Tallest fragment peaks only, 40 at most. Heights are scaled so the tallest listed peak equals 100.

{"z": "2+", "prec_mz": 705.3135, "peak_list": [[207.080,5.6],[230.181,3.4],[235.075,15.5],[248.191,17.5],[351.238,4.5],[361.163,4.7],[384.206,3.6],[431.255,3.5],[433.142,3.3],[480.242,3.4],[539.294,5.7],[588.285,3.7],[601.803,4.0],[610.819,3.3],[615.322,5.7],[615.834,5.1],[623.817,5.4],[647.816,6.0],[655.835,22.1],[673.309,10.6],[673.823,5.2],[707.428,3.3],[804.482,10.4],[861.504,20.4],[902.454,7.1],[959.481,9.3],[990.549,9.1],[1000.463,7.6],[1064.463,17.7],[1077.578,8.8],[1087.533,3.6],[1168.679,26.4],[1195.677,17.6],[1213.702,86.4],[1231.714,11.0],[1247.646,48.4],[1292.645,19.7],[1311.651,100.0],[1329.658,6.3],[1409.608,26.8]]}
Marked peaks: a2 = 207.080, y2-H2O = 230.181, b2 = 235.075, y2 = 248.191, y8-H3PO4(2+) = 431.255, b4-H2O = 433.142, y8(2+) = 480.242, y10-H3PO4(2+) = 539.294, y10(2+) = 588.285, prec-CH4SO(2+) = 673.309, prec-CH4SO(2+)+i = 673.823, y6-H3PO4 = 707.428, y7-H3PO4 = 804.482, y8-H3PO4 = 861.504, y7 = 902.454, y8 = 959.481, y9-H3PO4 = 990.549, b10-H3PO4 = 1064.463, y10-H3PO4 = 1077.578, prec = 1409.608
Assignment: M[Oxidation]SSEGPPR[Label:13C(6)]MS[Phospho]PK[Label:2H(4)]
Chance of being right: 0.99
Formula: C47[13C]6H87[2H]4N16O22PS2; Mass error: -0.1 ppm; Bond coverage: 4 of 11; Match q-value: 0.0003; Species: Homo sapiens; Observed mass: 1408.612 Da; Order not fixed by the main ion series: M1-S2, S3-E4, P6-S10, P11-K12

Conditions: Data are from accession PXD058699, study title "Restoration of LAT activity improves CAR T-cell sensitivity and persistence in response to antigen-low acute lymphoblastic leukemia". In terms of species, the sample is from Homo sapiens. Cleaved with trypsin. MS instrument: Q Exactive HF-X. Note that fragments of known charge are reported as if singly charged.